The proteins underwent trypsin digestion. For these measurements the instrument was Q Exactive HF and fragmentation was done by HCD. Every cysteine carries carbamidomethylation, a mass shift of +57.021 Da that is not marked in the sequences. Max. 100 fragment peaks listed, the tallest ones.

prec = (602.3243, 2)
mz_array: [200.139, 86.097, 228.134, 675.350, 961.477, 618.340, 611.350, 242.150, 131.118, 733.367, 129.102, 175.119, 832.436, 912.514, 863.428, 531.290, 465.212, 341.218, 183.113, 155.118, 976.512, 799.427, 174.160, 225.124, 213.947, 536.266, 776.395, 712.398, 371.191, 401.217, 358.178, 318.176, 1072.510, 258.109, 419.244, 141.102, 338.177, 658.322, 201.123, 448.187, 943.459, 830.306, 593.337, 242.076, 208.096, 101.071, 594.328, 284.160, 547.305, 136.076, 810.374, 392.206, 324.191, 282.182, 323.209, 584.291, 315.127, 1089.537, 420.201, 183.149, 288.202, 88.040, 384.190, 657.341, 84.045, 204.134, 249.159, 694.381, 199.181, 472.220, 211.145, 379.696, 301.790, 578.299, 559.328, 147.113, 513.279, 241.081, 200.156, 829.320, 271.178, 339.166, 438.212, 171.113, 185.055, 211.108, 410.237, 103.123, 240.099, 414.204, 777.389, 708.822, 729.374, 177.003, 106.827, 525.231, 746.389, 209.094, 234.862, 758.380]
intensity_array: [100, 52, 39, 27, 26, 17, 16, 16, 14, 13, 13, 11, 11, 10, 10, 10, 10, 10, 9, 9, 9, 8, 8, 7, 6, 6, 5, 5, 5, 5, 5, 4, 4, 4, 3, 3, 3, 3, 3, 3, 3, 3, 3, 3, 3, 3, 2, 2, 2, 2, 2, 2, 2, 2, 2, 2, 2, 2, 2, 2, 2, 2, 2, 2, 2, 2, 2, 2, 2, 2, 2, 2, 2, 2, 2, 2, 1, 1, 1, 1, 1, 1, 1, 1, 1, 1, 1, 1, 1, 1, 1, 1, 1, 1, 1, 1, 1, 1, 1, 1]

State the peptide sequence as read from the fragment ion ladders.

Neutral precursor mass: 1202.634 Da, from m/z 602.3243 at charge 2+.

y ions: C-terminus first, starting mass water plus a proton (19.018):
y1 147.113: +128.095 = K
y2 204.134: +57.021 = G
y3 318.176: +114.042 = N
y4 465.212: +147.036 = M(+15.99)
y5 578.299: +113.087 = L/I
y6 675.350: +97.051 = P
y7 776.395: +101.045 = T
y8 863.428: +87.033 = S
y9 976.512: +113.084 = L/I
Last y ion to whole peptide (MH+): 227.13 = perhaps A + R, or L/I + N, or Q + V (order unknown)

b series, N-terminal end first, starting from the mass of a proton (1.007):
b2 228.134: +227.127 = perhaps A + R, or L/I + N, or Q + V (order unknown)
b3 341.218: +113.084 = L/I

These singly charged ions give only part of the sequence: [227.127]LSTPLM[Oxidation]NGK. L is written for L/I.

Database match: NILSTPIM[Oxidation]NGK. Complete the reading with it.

NI weighs 227.127, for the gap of 227.127.
Total: 1202.633 Da calculated, 1202.634 Da from the precursor.

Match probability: 99%
Fragment ions: imm. L/I = 86.097, y1-H2O = 129.102, y1 = 147.113, internal-LS-H2O = 183.113, internal-PI-CO = 183.149, a2 = 200.139, internal-LS = 201.123, y2 = 204.134, b2-NH3 = 211.108, internal-PI = 211.145, b2 = 228.134, y3 = 318.176, b3-H2O = 323.209, b3-NH3 = 324.191, y6^2+ = 338.177, b3 = 341.218, internal-PIM[Oxidation] = 358.178, y7-H2O^2+ = 379.696, y4-CH4SO = 401.217, b4-H2O = 410.237, y4-NH3 = 448.187, y4 = 465.212, internal-PIM[Oxidation]N = 472.220, y5 = 578.299, y6-CH4SO = 611.350, y6-NH3 = 658.322, y6 = 675.350, y7-CH4SO = 712.398, y7-H2O = 758.380, y7 = 776.395, y8-CH4SO = 799.427, y8 = 863.428, y9-CH4SO = 912.514, y9 = 976.512